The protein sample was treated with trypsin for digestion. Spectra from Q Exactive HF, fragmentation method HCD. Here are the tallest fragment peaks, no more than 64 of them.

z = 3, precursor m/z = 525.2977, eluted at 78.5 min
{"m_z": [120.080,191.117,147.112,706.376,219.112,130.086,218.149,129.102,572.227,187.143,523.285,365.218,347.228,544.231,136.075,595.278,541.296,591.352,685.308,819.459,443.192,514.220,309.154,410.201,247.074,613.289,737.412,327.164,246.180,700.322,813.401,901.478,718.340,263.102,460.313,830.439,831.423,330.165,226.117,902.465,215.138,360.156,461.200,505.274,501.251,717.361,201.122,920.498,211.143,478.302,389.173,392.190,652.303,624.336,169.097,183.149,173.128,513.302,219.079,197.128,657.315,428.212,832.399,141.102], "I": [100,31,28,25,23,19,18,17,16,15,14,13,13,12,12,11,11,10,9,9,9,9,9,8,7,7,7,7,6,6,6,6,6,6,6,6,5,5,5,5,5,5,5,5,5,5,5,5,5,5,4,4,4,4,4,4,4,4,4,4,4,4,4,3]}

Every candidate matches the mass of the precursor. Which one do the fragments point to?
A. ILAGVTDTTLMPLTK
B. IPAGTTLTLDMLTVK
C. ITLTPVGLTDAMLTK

B
Matching the b and y ions to the spectrum gives 1 for A, 10 for B and 2 for C.

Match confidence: 99%
Labelled peaks: {"y1-H2O": 129.102, "y1-NH3": 130.086, "y1": 147.112, "a2": 183.149, "b2": 211.143, "int. PAG": 226.117, "y2": 246.180, "int. PAGT": 327.164, "int. TLD": 330.165, "y3": 347.228, "int. LDM": 360.156, "int. PAGTT": 428.212, "y4": 460.313, "a6": 513.302, "b6-H2O": 523.285, "b6": 541.296, "y5": 591.352, "y6": 706.376, "b8-H2O": 737.412, "y7": 819.459, "y8": 920.498}